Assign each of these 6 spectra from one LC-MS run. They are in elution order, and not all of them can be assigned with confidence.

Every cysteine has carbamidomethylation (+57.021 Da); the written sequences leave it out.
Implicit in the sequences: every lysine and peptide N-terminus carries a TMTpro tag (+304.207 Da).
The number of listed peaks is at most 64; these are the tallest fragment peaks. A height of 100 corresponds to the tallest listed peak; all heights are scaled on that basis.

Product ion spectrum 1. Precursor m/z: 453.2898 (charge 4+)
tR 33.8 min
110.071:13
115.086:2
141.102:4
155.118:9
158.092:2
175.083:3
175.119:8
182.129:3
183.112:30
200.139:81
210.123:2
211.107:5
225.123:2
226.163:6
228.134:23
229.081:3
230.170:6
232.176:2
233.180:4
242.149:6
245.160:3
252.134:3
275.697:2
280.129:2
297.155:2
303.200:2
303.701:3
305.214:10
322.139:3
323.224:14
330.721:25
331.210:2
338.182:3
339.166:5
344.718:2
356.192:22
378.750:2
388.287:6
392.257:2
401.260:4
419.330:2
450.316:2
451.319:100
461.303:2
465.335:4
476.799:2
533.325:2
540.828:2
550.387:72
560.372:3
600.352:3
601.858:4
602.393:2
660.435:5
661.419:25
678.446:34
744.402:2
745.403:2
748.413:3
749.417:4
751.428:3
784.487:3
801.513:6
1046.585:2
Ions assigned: none made
Peptide candidates: unassigned

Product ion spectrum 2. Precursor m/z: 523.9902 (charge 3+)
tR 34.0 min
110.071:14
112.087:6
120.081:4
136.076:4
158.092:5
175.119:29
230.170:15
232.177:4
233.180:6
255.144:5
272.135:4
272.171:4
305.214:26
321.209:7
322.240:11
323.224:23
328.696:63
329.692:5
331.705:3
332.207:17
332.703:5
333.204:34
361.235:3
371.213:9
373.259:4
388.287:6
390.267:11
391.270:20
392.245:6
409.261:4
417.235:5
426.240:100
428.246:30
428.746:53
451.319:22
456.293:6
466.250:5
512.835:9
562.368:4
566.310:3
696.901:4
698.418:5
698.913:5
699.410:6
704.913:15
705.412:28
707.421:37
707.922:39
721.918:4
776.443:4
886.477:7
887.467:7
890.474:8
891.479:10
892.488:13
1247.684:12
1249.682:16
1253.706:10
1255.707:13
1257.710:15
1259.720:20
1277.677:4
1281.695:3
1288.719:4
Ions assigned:
ion	m/z
y1	175.119
b1	392.245
b3++	456.293
b4++	512.835
b5++	562.368
b8++	698.418
y1-NH3	158.092
y2-NH3	272.135
Imm-R-NH3	112.087
tag ion	305.214
Peptide candidates:
#1 SSKLVSANR, probability 65%

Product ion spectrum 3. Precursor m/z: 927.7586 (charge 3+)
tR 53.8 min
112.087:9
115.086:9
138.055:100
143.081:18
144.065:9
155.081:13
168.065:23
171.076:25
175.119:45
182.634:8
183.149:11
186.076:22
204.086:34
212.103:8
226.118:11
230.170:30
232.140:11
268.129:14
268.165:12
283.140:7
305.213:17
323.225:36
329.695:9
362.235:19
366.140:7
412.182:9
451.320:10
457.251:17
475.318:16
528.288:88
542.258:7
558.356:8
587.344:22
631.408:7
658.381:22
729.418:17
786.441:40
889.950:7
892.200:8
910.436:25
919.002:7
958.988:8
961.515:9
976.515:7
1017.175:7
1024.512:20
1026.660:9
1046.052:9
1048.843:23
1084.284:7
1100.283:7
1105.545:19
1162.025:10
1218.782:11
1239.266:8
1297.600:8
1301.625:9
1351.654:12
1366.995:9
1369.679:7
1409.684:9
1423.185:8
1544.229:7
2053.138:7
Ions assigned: none made
Peptide candidates: no peptide assigned

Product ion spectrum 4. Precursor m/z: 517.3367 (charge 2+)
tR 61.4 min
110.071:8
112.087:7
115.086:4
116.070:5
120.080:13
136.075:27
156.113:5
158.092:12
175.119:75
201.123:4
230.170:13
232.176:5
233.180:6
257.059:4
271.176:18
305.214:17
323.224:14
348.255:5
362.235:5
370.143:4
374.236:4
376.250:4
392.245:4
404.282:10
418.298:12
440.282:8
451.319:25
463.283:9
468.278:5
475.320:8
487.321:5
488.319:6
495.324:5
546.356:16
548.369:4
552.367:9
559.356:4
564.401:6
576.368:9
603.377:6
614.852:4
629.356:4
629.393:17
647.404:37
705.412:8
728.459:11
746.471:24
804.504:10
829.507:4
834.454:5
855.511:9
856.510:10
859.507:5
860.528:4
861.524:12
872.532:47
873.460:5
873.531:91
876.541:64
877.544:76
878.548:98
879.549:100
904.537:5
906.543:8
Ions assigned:
ion	m/z
y1	175.119
y4	488.319
y5	559.356
b1	362.235
b2	475.320
b3	546.356
b4	647.404
b5	746.471
y1-NH3	158.092
y2-NH3	271.176
b4-H2O	629.393
b5-H2O	728.459
Imm-R-NH3	112.087
tag ion	305.214
Peptide candidates:
#1 GLATVIR, probability 85%
PTMs: only the fixed ones
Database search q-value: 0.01
Protein's organism: Homo sapiens

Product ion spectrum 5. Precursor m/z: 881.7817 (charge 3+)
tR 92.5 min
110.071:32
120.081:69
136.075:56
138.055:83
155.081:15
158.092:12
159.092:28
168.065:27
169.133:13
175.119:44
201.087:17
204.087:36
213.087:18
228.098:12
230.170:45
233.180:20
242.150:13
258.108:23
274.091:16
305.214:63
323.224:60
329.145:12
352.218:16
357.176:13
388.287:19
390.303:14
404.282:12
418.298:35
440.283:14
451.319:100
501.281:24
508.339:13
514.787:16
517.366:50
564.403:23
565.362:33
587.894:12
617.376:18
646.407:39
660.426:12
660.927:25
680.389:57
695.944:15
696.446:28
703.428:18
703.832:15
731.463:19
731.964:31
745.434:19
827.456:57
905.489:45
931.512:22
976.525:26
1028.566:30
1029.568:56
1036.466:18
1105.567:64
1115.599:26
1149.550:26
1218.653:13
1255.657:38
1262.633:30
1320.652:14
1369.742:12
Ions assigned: none made
Peptide candidates: no reliable match

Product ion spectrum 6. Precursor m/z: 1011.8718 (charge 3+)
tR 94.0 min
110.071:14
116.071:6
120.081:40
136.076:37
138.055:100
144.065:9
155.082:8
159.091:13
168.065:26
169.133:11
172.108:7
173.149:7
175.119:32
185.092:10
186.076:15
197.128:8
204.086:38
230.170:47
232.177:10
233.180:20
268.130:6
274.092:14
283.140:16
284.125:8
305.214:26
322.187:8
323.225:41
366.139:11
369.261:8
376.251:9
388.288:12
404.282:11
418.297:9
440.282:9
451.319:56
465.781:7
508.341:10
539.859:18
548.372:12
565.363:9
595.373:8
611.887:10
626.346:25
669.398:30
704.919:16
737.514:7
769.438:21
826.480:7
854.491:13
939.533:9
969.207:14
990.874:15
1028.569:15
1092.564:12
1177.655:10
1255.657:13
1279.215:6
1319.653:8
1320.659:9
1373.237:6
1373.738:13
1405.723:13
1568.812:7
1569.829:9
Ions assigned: none made
Peptide candidates: unassigned

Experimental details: Organism: Homo sapiens. Digestion of the proteins employed trypsin. The spectra come from Orbitrap Exploris 480, and fragmentation was by HCD.